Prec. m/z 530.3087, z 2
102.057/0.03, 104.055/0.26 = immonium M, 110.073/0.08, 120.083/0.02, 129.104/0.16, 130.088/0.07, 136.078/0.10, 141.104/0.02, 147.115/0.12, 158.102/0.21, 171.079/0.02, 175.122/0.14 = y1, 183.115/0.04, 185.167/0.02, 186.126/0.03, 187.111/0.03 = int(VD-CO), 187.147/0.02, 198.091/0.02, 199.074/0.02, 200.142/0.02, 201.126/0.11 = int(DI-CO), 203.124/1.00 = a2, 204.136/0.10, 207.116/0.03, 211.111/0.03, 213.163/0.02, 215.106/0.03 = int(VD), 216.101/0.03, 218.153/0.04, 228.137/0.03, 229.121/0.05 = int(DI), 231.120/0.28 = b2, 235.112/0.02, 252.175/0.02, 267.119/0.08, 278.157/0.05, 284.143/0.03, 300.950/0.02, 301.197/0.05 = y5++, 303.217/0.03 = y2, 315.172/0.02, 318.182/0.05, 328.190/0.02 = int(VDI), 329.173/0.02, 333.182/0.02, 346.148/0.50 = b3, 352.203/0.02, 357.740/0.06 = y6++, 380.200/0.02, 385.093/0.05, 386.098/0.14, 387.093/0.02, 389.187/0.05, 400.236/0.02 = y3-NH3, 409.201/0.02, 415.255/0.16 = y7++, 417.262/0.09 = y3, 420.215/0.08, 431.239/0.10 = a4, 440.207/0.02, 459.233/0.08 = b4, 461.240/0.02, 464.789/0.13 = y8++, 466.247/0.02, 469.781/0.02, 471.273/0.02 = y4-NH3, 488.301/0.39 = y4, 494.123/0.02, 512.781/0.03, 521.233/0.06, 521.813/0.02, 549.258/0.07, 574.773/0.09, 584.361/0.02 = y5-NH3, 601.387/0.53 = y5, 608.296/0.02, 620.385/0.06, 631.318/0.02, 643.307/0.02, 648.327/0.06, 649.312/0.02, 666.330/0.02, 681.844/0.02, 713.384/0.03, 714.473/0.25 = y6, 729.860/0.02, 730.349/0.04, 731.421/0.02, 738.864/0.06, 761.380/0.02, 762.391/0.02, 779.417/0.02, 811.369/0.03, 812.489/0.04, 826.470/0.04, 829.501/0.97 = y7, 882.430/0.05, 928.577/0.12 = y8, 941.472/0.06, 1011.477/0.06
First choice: MVDIIANKR
Estimated probability: 99%
Alternatives: n/a
Modifications: none; Formula: C45H82N14O13S; Explained intensity: 64%; Bonds covered: 8 of 8; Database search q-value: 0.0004; Measured neutral mass: 1058.603 Da; Residues whose order the peaks leave open: none
Likely also present: INTLHEAYVESEGK/3 at m/z 530.61, with y1 147.115, y2 204.136, b2 228.137, y3 333.182, y4 420.215, y5 549.258, y6 648.327, b7 779.417, y8 882.430, y9 1011.477

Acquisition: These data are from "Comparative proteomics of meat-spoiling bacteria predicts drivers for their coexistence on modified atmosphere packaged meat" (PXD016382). Recorded for this sample: material: bacterial cells; medium: meat simulation medium; time: exponential growth phase. Digested with trypsin. Instrument and fragmentation method: Q Exactive HF-X, HCD.